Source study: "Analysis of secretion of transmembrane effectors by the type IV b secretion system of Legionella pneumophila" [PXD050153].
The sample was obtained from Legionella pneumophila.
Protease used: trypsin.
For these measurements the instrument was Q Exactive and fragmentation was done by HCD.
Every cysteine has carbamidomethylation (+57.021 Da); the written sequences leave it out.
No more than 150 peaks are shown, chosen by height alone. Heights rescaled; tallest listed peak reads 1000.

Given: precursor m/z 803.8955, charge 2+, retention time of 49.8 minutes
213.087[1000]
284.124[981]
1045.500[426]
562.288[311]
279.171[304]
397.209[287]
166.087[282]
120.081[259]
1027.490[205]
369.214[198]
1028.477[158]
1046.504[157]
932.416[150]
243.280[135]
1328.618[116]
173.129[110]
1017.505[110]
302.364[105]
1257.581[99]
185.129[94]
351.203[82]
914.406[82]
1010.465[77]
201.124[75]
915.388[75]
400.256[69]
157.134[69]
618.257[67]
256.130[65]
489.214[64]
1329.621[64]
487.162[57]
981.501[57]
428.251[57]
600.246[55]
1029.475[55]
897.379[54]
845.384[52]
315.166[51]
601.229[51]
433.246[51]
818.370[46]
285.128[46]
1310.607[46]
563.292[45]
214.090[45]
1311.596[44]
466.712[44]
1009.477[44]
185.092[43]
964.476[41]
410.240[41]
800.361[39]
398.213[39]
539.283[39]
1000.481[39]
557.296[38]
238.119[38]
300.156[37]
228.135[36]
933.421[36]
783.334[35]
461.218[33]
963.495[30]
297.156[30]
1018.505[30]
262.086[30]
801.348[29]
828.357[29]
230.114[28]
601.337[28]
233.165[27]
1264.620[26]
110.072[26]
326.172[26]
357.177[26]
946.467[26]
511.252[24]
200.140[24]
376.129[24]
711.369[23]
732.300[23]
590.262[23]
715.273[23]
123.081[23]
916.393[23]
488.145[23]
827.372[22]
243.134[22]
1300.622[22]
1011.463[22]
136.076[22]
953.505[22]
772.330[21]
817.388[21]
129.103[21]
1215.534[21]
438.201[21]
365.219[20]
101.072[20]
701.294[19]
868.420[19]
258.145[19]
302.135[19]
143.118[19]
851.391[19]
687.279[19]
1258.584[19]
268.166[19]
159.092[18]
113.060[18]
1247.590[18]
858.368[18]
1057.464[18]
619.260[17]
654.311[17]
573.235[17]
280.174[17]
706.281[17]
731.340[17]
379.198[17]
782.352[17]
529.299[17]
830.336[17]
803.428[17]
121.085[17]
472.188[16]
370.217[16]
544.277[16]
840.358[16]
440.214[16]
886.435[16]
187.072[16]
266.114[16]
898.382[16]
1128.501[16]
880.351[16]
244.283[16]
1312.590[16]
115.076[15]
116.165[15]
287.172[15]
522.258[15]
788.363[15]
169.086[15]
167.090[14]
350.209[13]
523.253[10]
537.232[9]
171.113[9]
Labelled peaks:
166.09,y1
279.17,y2
350.21,y3
562.29,y5
201.12,b2
258.15,b3
315.17,b4
428.25,b5
557.30,b6
818.37,b8
932.42,b10
1045.50,b11
1257.58,b13
1328.62,b14
544.28,y5-H2O
297.16,b4-H2O
410.24,b5-H2O
539.28,b6-H2O
654.31,b7-NH3
800.36,b8-H2O
801.35,b8-NH3
858.37,b9-NH3
868.42,b10-CH4SO
914.41,b10-H2O
915.39,b10-NH3
981.50,b11-CH4SO
1027.49,b11-H2O
1028.48,b11-NH3
1264.62,b14-CH4SO
1310.61,b14-H2O
173.13,a2
287.17,a4
400.26,a5
529.30,a6
1017.51,a11
1300.62,a14
228.14,internal-LGG
262.09,internal-M[Oxidation]GG
268.17,internal-GLP
284.12,internal-PDA
300.16,internal-GIE
326.17,internal-LPD
357.18,internal-IEN
376.13,internal-NM[Oxidation]GG
397.21,internal-LPDA
120.08,immonium F
121.09,immonium F isotope
167.09,y1 isotope
280.17,y2 isotope
285.13,internal-PDA isotope
398.21,internal-LPDA isotope
563.29,y5 isotope
916.39,b10-NH3 isotope
933.42,b10 isotope
1018.51,a11 isotope
1029.48,b11-NH3 isotope
1046.50,b11 isotope
1258.58,b13 isotope
1329.62,b14 isotope
Peptide: SLGGIENM[Oxidation]GGLPDALF
Estimated confidence: confident
Modifications: oxidation on M8
Formula: C70H111N17O24S
Calculated mass: 1605.7709 Da
Precursor mass error: +3.5 ppm
Bond coverage: 11 of 15
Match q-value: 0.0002
Precursor neutral mass: 1605.776 Da
Termini: one end was not made by the enzyme
Residues whose order the peaks leave open: S1-L2, N7-M8, P12-D13